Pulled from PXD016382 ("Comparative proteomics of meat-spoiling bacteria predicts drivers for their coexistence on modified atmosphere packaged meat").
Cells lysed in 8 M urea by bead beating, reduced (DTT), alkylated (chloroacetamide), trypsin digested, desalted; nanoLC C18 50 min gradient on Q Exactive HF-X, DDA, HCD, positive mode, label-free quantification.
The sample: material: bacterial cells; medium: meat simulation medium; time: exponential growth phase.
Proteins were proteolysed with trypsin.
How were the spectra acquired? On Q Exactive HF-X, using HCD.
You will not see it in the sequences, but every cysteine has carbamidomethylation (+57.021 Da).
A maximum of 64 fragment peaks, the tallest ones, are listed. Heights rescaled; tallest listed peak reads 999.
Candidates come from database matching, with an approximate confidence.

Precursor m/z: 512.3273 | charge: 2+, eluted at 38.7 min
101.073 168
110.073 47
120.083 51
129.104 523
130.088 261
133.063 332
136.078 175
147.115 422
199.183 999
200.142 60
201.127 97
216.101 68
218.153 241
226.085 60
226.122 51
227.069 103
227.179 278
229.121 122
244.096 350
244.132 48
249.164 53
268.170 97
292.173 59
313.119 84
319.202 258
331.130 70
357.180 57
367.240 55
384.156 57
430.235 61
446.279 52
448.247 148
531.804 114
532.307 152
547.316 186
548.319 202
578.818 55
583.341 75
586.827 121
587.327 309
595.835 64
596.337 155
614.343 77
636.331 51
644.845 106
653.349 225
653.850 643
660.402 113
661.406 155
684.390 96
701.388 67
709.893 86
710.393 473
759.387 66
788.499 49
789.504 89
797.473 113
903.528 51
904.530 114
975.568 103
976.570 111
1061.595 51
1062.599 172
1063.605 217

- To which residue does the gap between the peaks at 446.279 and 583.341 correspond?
  For a gap of 137.062, the match is histidine (H), with residue mass 137.059.

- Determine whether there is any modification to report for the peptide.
  Nope.

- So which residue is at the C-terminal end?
  Arginine [R].

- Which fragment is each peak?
  446.28  y4
583.34  y5 +H
292.17  y5^2+
684.39  y6 +T
797.47  y7 +L
227.18  b2 +LL
199.18  a2
110.07  imm(H)

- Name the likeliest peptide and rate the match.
  LLLTHISAR [98%]
Probable co-eluting peptide: ILDQSADKIVETAK/3 at m/z 510.96, with y1 147.12, y2 218.15, y3 319.20, y4 448.25, y5 547.32, y6 660.40, y7 788.50, y8 903.53, y10 1061.60